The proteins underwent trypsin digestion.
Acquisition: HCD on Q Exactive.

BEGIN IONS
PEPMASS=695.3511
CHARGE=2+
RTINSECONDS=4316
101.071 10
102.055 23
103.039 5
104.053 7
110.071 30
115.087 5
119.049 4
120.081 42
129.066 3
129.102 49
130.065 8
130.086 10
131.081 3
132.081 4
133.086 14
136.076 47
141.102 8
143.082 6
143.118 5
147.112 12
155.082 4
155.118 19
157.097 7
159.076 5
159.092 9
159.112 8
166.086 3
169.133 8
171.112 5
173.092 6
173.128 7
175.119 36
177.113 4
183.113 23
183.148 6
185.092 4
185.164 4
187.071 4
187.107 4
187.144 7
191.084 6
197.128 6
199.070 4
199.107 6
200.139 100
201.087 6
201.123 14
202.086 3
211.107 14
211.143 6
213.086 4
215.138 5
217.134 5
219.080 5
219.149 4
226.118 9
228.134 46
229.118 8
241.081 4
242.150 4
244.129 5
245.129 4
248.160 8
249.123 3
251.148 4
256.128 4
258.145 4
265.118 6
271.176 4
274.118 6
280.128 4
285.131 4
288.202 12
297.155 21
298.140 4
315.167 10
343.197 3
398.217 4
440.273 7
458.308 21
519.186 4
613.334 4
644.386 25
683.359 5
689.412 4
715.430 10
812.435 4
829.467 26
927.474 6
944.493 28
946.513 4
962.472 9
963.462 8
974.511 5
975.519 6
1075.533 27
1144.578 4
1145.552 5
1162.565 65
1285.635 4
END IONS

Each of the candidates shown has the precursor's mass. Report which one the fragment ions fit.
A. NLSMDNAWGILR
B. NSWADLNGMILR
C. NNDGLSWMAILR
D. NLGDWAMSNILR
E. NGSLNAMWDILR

The answer is A, NLSMDNAWGILR.

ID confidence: secure
Marked peaks: 200.139 a_2; 1162.565 y_10; 228.134 b_2; 175.119 y_1; 944.493 y_8; 1075.533 y_9; 829.467 y_7; 644.386 y_5; 183.113 internal-LS-H2O; 458.308 y_4; 297.155 b_3-H2O; 211.107 b_2-NH3; 201.123 internal-LS; 288.202 y_2; 715.430 y_6; 315.167 b_3; 159.092 immonium W; 173.128 internal-LS-CO; 104.053 immonium M; 927.474 y_8-NH3; 191.084 internal-SM-CO; 171.112 internal-GI; 219.080 internal-SM; 143.118 internal-GI-CO; 271.176 y_2-NH3; 812.435 y_7-NH3; 298.140 b_3-NH3